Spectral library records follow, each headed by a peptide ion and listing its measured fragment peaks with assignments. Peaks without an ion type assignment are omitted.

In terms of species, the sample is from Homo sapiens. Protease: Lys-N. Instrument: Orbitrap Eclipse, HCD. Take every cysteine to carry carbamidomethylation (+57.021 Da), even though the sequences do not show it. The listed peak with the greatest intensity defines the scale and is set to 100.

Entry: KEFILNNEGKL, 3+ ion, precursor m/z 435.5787
120.0805: 46 "imm(F)"
258.1453: 27 "b2"
260.1965: 18 "y2"
317.2164: 21 "y3"
387.2078: 18 "b3-H2O"
405.2137: 34 "b3"
490.3000: 27 "a4"
518.2990: 100 "b4"
560.3100: 41 "y5"
657.3206: 23 "y6-NH3"
674.3475: 24 "y6"
Estimated confidence: 0.99

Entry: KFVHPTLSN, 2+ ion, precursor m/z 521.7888
120.0806: 35 "imm(F)"
133.0603: 76 "y1"
181.0964: 16 "int(PT-H2O)"
199.1077: 20 "int(PT)"
203.0666: 35 "y2-NH3"
220.0924: 66 "y2"
235.1183: 22 "int(HP)"
237.1338: 16 "int(VH)"
276.1699: 14 "b2"
312.1931: 17 "int(PTL)"
346.6978: 36 "b6-H2O^2+"
355.7034: 20 "b6^2+"
384.2021: 25 "y7^2+"
399.2256: 17 "int(PTLS)"
512.2943: 100 "b4"
513.2838: 32 "parent-NH3^2+"
531.2762: 53 "y5"
910.4971: 15 "b8"
914.4555: 17 "y8"
Estimated confidence: 0.99

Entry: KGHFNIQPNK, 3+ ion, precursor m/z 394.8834
120.0807: 55 "imm(F)"
129.1020: 100 "y1-H2O"
130.0858: 16 "y1-NH3"
212.1033: 24 "int(PN)"
261.1557: 23 "y2"
284.1377: 36 "b5-NH3^2+"
292.6516: 14 "b5^2+"
306.1555: 14 "b3-NH3"
323.1774: 24 "b3"
340.6782: 19 "b6-NH3^2+"
349.1943: 12 "b6^2+"
358.2077: 70 "y3"
468.2557: 15 "y4-H2O"
469.2401: 37 "y4-NH3"
567.2670: 28 "b5-NH3"
584.2889: 16 "b5"
680.3563: 12 "b6-NH3"
697.3832: 26 "b6"
Estimated confidence: 0.99